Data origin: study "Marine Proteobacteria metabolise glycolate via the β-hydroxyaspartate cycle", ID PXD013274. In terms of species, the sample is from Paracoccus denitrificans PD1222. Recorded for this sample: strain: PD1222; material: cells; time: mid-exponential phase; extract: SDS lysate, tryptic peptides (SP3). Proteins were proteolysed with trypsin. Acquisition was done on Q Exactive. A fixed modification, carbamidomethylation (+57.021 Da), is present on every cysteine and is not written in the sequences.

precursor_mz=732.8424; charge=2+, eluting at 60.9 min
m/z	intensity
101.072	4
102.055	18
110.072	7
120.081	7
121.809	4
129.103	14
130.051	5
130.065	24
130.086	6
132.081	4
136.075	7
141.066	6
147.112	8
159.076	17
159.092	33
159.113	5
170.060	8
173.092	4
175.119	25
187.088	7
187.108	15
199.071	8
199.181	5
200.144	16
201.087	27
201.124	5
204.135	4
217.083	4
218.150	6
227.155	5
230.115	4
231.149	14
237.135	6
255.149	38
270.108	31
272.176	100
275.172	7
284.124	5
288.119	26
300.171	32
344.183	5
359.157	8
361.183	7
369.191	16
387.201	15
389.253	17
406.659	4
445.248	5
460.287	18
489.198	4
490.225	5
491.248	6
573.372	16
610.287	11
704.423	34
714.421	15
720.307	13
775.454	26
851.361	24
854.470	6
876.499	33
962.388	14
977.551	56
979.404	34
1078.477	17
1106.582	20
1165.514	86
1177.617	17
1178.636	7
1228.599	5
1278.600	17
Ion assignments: y1 at 175.119 | y3 at 361.183 | y4 at 490.225 | y6 at 720.307 | y7 at 851.361 | y8 at 979.404 | y9 at 1078.477 | y10 at 1165.514 | y11 at 1278.600 | b2 at 300.171 | b3 at 387.201 | y8-NH3 at 962.388 | b3-H2O at 369.191 | a2 at 272.176 | imm Q at 101.072 | imm E at 102.055 | imm W at 159.092
Interpretation: WLSVQMTEEGER
Confidence: 0.99
Formula: C62H97N17O22S
Calculated monoisotopic mass: 1463.6715 Da
Bonds covered: 9 of 11
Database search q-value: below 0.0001
From protein: 3D-(3,5/4)-trihydroxycyclohexane-1,2-dione hydrolase (Pden_1675, A1B2M8)
Protein positions: 16-27
Species: Paracoccus denitrificans
Probable second peptide in the scan: ASEAETTAMIATIR, 2+, precursor 732.87. Ions: b2 at 159.076 | b3 at 288.119 | b4 at 359.157 | y3 at 389.253 | y4 at 460.287 | y5 at 573.372 | y7 at 775.454 | y8 at 876.499 | y10 at 1106.582 | y11 at 1177.617